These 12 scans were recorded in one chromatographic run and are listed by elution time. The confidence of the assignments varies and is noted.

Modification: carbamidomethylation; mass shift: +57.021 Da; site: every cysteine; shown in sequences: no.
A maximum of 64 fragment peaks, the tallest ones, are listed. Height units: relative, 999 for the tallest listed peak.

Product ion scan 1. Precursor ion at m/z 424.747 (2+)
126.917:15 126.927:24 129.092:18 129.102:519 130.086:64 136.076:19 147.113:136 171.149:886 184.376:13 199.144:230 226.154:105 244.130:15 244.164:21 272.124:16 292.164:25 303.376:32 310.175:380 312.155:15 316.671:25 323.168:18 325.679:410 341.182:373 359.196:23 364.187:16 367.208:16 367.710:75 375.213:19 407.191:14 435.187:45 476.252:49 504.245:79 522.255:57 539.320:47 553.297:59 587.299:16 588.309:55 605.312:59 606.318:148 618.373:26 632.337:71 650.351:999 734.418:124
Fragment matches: y1-H2O+ (129.102), y1-NH3+ (130.086), Imm-Y (136.076), y1+ (147.113), a2+ (171.149), b2+ (199.144), int PK (226.154), int KD (244.130), y2-H2O+ (292.164), y2+ (310.175), y5-H2O++ (316.671), y5++ (325.679), int PKD (341.182), y6++ (375.213), y3-H2O+ (407.191), int PKDY (504.245), b5+ (539.320), y4+ (553.297), y5-H2O+ (632.337), y5+ (650.351)
Best candidate: VVPKDYK
P(correct): 85%
Other candidates: none of these (15%)
Modifications: none | Organism: Stylophora pistillata | Stretches of unproven order: K4-D5

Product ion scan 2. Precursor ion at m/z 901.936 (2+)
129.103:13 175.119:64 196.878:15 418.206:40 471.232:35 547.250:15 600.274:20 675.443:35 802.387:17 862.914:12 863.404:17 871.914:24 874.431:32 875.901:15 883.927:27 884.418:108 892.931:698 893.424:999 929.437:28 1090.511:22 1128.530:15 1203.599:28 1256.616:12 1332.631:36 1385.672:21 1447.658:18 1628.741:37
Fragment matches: y1+ (175.119), y3+ (418.206), b4+ (471.232), y4+ (547.250), b5+ (600.274), y13++ (802.387), y7+ (874.431), prec-H2O++ (892.931), prec-NH3++ (893.424), b8+ (929.437), y9+ (1090.511), b10+ (1128.530), y10+ (1203.599), b11+ (1256.616), y11+ (1332.631), b12+ (1385.672), y12+ (1447.658), b14+ (1628.741)
Best candidate: QARDEISEQAKENER
P(correct): 99%
Other candidates: none in contention
Modifications: none | Organism: Stylophora pistillata | Stretches of unproven order: Q1-A2, S7-E8, Q9-A10, N13-E14

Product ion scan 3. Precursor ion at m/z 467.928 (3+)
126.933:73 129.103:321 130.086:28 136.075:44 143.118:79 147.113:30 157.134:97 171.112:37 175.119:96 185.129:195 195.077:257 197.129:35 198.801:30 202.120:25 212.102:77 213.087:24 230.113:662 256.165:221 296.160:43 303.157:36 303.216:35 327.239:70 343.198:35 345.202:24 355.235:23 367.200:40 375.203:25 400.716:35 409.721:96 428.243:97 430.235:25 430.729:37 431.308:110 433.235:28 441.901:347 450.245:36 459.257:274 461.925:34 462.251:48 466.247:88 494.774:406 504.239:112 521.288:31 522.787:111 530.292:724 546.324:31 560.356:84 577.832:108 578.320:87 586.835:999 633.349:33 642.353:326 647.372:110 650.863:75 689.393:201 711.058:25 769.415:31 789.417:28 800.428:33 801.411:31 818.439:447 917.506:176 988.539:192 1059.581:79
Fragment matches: y1-H2O+ (129.103), y1-NH3+ (130.086), int AV-CO (143.118), y1+ (147.113), int LA-CO (157.134), int AV (171.112), int LA (185.129), a2+ (202.120), b2-H2O+ (212.102), b2-NH3+ (213.087), b2+ (230.113), int LAA (256.165), y2+ (303.216), b3+ (343.198), y5++ (345.202), int LAAV (355.235), y6-H2O++ (400.716), y6++ (409.721), y3+ (431.308), y7-H2O++ (450.245), y7++ (459.257), prec-H2O+++ (461.925), prec-NH3+++ (462.251), y8++ (494.774), y9-H2O++ (521.288), y9++ (530.292), y4+ (560.356), y10-H2O++ (577.832), y10-NH3++ (578.320), y10++ (586.835), y11-NH3++ (642.353), y11++ (650.863), y5+ (689.393), y6-H2O+ (800.428), y6-NH3+ (801.411), y6+ (818.439), y7+ (917.506), y8+ (988.539), y9+ (1059.581)
Best candidate: TQLAAVEEEKRK
P(correct): 99%
Other candidates: none in contention
Modifications: none | Organism: Stylophora pistillata | Stretches of unproven order: none

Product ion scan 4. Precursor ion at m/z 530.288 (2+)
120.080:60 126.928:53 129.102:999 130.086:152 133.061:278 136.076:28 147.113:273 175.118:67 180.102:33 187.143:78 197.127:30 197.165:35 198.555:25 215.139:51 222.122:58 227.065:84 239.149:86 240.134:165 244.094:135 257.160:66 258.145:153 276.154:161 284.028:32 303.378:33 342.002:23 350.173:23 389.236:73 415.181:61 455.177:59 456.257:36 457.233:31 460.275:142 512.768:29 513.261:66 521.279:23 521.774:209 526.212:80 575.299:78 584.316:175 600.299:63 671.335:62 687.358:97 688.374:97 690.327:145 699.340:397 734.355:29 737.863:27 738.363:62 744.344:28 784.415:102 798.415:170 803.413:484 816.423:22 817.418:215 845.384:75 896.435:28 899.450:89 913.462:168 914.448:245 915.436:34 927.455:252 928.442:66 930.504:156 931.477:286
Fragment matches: y1-H2O+ (129.102), y1-NH3+ (130.086), y1+ (147.113), b2-H2O+ (239.149), b2-NH3+ (240.134), b2+ (257.160), y2-H2O+ (258.145), y2+ (276.154), y3+ (389.236), int LDDA (415.181), b8++ (457.233), y4+ (460.275), prec-H2O++ (521.279), prec-NH3++ (521.774), y5+ (575.299), b5+ (600.299), b6+ (671.335), y6+ (690.327), b7+ (784.415), y7+ (803.413), b8-NH3+ (896.435), b8+ (913.462), y8-NH3+ (914.448), y8+ (931.477)
Best candidate: KQLDDALEK
P(correct): 99%
Other candidates: none in contention
Modifications: none | Stretches of unproven order: none

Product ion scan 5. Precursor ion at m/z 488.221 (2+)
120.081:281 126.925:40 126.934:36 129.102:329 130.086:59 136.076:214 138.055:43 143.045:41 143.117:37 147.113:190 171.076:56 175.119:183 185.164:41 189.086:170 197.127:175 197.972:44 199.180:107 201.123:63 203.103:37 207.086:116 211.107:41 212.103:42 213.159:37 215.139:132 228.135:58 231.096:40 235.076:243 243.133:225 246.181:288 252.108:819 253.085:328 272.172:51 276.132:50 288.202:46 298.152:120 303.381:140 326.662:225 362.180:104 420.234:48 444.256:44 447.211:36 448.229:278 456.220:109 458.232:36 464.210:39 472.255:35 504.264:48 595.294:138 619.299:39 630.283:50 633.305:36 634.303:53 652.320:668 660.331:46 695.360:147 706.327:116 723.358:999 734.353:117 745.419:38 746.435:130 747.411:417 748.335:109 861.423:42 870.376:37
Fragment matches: Imm-F (120.081), y2-CH4SO+ (189.086), int PV (197.127), int NP (212.103), y2-H2O+ (235.076), b2+ (252.108), y2+ (253.085), int FGA (276.132), b5++ (298.152), b6++ (326.662), b7++ (362.180), a4+ (420.234), b4+ (448.229), prec-CH4SO++ (456.220), y5-CH4SO+ (464.210), int PVFGA (472.255), b5+ (595.294), b6-H2O+ (634.303), b6+ (652.320), y7-CH4SO+ (660.331), a7+ (695.360), b7-NH3+ (706.327), b7+ (723.358)
Best candidate: HNPVFGAM(ox)S
P(correct): 99%
Other candidates: none in contention
Modifications: oxidation on M8 | Organism: Stylophora pistillata | Stretches of unproven order: H1-N2, P3-V4, M8-S9

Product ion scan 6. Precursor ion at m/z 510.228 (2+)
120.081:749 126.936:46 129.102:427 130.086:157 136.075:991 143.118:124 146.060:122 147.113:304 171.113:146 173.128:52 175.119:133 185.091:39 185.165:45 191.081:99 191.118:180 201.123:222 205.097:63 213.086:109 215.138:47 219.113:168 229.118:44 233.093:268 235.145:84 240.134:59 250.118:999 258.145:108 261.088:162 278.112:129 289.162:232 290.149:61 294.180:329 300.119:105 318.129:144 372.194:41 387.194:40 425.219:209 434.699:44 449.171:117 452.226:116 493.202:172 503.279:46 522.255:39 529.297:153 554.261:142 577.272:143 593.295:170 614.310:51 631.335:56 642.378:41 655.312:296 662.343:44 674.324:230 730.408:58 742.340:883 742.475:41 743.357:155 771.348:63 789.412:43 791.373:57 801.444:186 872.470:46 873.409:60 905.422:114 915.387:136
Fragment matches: Imm-F (120.081), y1-H2O+ (129.102), y1-NH3+ (130.086), Imm-Y (136.075), y1+ (147.113), a2+ (250.118), b2-NH3+ (261.088), b2+ (278.112), y2+ (294.180), int STE-H2O (300.119), int STE (318.129), y3+ (425.219), int STEM (449.171), y4+ (554.261), y5+ (655.312), y6+ (742.340)
Best candidate: NYSTEMFK
P(correct): 99%
Other candidates: none in contention
Modifications: none | Organism: Stylophora pistillata | Stretches of unproven order: N1-Y2

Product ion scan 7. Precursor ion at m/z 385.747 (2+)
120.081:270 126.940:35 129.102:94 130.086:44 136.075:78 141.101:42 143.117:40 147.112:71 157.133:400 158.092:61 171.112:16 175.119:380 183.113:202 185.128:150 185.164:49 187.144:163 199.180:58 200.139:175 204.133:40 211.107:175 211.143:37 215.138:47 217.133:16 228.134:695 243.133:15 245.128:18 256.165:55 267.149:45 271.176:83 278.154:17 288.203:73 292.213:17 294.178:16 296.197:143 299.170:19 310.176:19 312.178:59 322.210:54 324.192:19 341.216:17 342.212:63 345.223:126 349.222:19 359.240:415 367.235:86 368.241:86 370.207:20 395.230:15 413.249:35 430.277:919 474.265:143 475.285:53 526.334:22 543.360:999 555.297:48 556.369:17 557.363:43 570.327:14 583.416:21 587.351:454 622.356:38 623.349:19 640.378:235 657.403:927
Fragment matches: int IA-CO (157.133), y1-NH3+ (158.092), y1+ (175.119), int IA (185.128), a2+ (200.139), b2-NH3+ (211.107), b2+ (228.134), int IAA (256.165), y2-NH3+ (271.176), y2+ (288.203), int NIA (299.170), b3-NH3+ (324.192), b3+ (341.216), y3-NH3+ (342.212), y3+ (359.240), int NIAA (370.207), b4-NH3+ (395.230), y4-NH3+ (413.249), y4+ (430.277), y5-NH3+ (526.334), y5+ (543.360), y6-NH3+ (640.378), y6+ (657.403)
Best candidate: INIAALR
P(correct): 98%
Other candidates: none in contention
Modifications: none | Organism: Stylophora pistillata | Stretches of unproven order: none

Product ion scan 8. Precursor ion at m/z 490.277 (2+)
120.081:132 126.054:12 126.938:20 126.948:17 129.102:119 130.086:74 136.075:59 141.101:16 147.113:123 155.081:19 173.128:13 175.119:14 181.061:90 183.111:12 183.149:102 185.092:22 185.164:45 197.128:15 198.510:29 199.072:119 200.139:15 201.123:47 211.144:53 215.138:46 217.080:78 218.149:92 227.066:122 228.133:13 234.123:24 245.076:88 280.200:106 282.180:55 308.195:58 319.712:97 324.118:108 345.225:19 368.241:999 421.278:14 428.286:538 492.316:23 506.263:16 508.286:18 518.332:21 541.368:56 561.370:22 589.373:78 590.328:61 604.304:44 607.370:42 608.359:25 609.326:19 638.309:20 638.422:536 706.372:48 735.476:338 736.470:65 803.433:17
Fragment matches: y1-H2O+ (129.102), y1-NH3+ (130.086), y1+ (147.113), int PI-CO (183.149), y2-H2O+ (200.139), y2-NH3+ (201.123), int PI (211.144), a2+ (217.080), y2+ (218.149), b2-H2O+ (227.066), b2+ (245.076), int PLA (282.180), int PPI (308.195), y6++ (319.712), b3-H2O+ (324.118), y7++ (368.241), int PIPL (421.278), y4+ (428.286), int PIPLA (492.316), int PPIPL (518.332), y5+ (541.368), int PPIPLA (589.373), y6+ (638.422), y7+ (735.476)
Best candidate: EDPPIPLAK
P(correct): 99%
Other candidates: none in contention
Modifications: none | Organism: Stylophora pistillata | Stretches of unproven order: E1-D2, P6-L7

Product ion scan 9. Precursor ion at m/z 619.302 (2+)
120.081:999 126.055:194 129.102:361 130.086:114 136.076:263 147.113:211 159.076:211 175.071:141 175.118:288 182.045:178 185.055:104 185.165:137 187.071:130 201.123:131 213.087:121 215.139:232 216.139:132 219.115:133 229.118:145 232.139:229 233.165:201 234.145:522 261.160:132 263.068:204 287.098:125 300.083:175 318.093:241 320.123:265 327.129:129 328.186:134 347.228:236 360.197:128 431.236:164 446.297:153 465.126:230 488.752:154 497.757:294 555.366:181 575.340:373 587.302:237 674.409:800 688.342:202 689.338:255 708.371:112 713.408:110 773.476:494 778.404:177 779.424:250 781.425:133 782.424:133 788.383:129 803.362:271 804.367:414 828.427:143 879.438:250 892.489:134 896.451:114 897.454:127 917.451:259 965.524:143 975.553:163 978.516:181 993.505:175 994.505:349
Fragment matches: y1-H2O+ (129.102), y1-NH3+ (130.086), y1+ (147.113), a2+ (175.071), b2-H2O+ (185.055), y2+ (234.145), b3-H2O+ (300.083), b3+ (318.093), int VVE (328.186), y3+ (347.228), y4+ (446.297), b4+ (465.126), y5+ (575.340), prec-CH4SO++ (587.302), y6+ (674.409), y7+ (773.476)
Best candidate: DSDM(ox)VVEVISK
P(correct): 99%
Other candidates: none in contention
Modifications: oxidation on M4 | Organism: Stylophora pistillata | Stretches of unproven order: D1-D3

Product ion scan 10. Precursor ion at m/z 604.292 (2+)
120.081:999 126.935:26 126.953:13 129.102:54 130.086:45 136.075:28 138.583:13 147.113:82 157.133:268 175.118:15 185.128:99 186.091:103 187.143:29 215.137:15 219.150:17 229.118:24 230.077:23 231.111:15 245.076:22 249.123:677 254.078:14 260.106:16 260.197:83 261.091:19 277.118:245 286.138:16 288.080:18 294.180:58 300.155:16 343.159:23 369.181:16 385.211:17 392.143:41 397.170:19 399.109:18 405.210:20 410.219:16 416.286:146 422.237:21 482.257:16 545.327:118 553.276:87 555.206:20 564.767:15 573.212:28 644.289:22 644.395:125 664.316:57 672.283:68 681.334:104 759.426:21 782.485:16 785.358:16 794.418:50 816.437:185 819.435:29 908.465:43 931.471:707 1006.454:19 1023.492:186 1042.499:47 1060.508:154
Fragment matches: Imm-F (120.081), y1-H2O+ (129.102), y1-NH3+ (130.086), y1+ (147.113), int VE (229.118), int ED (245.076), a2+ (249.123), y2+ (260.197), b2+ (277.118), int VEG (286.138), int DGD (288.080), b3+ (392.143), y4+ (416.286), y5+ (545.327), y6+ (644.395), y7+ (759.426), y8+ (816.437), y9+ (931.471), y10-H2O+ (1042.499), y10+ (1060.508)
Best candidate: FEDGDVEGVLK
P(correct): 90%
Other candidates: none in contention
Modifications: none | Organism: Stylophora pistillata | Stretches of unproven order: G8-V9

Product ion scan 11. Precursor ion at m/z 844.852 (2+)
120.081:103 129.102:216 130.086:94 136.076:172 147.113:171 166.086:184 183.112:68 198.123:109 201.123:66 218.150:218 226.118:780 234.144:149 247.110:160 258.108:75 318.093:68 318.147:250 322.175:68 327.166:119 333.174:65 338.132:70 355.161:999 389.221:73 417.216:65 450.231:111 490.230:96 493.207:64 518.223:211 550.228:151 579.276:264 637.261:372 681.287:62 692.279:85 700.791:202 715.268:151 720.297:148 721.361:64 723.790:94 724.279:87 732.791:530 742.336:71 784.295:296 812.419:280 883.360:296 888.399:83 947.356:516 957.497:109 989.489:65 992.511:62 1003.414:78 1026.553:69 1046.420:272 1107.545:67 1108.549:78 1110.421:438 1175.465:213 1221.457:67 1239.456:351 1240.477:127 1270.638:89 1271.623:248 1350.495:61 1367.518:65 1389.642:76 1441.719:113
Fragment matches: y1-H2O+ (129.102), y1-NH3+ (130.086), Imm-Y (136.076), y1+ (147.113), y2-NH3+ (201.123), y2+ (218.150), b3+ (322.175), y3+ (333.174), int PQE (355.161), b4+ (450.231), y4+ (493.207), int PQEY (518.223), y5+ (550.228), b5+ (579.276), y6+ (637.261), int PQEYY (681.287), y12-CH4SO++ (700.791), y7-CH4SO+ (720.297), y12-H2O++ (723.790), y12-NH3++ (724.279), y12++ (732.791), b6+ (742.336), y7+ (784.295), y8-CH4SO+ (883.360), y8+ (947.356), y9-CH4SO+ (1046.420), y9+ (1110.421), y10-CH4SO+ (1175.465), y10-H2O+ (1221.457), y10+ (1239.456), y11-NH3+ (1350.495), y11+ (1367.518)
Best candidate: (pyro)-QLPQEYYM(ox)SGCDAK
P(correct): 99%
Other candidates: none in contention
Modifications: cyclisation to pyroglutamate on the N-terminus and oxidation on M8 | Organism: Stylophora pistillata | Stretches of unproven order: Q1-L2

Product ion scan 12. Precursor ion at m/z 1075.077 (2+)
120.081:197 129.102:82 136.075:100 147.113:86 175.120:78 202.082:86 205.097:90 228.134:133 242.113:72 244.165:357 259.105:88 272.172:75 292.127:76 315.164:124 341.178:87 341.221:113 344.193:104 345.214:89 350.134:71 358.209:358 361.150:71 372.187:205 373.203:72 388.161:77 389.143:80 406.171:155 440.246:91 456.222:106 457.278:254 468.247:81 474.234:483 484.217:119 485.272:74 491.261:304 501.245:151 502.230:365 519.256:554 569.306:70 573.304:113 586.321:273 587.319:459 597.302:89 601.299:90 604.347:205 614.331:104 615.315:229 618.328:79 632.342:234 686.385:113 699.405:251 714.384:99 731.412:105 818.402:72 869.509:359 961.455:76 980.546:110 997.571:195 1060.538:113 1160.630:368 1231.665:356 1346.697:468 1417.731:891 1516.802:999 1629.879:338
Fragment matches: no assignments
Best candidate: no confident match

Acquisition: Species sampled: Stylophora pistillata. Conditions of this sample: material: whole body tissue; treatment: seawater pCO2 ~940 ppm; time: 62 days; medium: seawater at 28 C; method: Q Exactive HF, label-free. Proteolysis: trypsin. Fragmentation method: HCD.